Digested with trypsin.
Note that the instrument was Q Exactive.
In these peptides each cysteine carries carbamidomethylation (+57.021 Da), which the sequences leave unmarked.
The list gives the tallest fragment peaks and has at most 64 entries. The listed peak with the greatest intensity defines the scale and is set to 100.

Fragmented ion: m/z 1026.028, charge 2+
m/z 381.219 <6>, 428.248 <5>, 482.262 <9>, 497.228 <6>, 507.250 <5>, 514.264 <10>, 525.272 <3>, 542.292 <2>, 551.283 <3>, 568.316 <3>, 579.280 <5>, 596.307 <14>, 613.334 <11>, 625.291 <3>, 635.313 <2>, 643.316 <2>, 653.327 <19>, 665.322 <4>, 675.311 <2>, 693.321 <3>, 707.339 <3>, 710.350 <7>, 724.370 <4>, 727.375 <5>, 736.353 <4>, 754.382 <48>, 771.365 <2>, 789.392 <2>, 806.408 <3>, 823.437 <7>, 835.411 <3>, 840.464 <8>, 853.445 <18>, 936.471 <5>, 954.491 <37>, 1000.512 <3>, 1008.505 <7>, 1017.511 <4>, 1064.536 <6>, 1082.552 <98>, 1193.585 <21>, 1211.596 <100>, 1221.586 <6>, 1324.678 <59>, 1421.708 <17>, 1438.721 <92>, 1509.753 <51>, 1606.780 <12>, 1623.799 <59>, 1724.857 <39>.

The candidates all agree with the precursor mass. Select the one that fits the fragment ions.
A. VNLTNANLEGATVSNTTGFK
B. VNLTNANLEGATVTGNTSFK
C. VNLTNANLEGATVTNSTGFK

Best fit: B

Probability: 99%
Assigned peaks: 381.219 [y3] | 428.248 [b4] | 482.262 [y4] | 525.272 [b5-NH3] | 542.292 [b5] | 579.280 [y5-NH3] | 596.307 [y5] | 613.334 [b6] | 635.313 [y6-H2O] | 653.327 [y6] | 710.350 [b7-NH3] | 727.375 [b7] | 754.382 [y7] | 823.437 [b8-NH3] | 840.464 [b8] | 853.445 [y8] | 936.471 [y9-H2O] | 954.491 [y9] | 1008.505 [b10-H2O] | 1017.511 [p-NH3++] | 1064.536 [y11-H2O] | 1082.552 [y11] | 1193.585 [y12-H2O] | 1211.596 [y12] | 1324.678 [y13] | 1421.708 [y14-NH3] | 1438.721 [y14] | 1509.753 [y15] | 1606.780 [y16-NH3] | 1623.799 [y16] | 1724.857 [y17]